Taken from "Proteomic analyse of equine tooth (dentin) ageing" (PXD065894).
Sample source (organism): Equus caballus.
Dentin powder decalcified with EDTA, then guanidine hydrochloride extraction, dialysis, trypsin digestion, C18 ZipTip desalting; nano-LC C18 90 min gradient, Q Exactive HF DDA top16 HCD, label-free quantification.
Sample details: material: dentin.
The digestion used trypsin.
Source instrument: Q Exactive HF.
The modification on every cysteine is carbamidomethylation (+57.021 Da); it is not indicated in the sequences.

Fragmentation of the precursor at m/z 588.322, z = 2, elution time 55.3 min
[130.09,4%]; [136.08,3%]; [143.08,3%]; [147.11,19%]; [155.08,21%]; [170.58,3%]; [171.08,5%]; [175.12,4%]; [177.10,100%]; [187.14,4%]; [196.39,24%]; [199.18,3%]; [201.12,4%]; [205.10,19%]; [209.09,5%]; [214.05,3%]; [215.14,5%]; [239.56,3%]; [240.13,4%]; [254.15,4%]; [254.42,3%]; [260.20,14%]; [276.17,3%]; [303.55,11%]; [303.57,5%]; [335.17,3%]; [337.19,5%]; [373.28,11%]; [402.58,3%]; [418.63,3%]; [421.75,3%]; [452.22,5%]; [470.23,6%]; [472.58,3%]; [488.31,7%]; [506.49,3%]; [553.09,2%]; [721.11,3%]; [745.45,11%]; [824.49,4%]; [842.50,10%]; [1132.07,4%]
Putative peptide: GFEPGVTN(+0.98)ILK 0.99
Elemental formula: C54H86N12O17
Calculated monoisotopic mass: 1174.6234 Da
Explained intensity: 65%
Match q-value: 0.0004
Species: Equus caballus
Explained peaks:
177.10  a2
155.08  internal PG
205.10  b2
147.11  y1
260.20  y2
373.28  y3
745.45  y7
842.50  y8
488.31  y4
470.23  internal PGVTN(+0.98)
254.15  internal PGV
201.12  internal VT
130.09  y1-17
824.49  y8-18
421.75  y8^2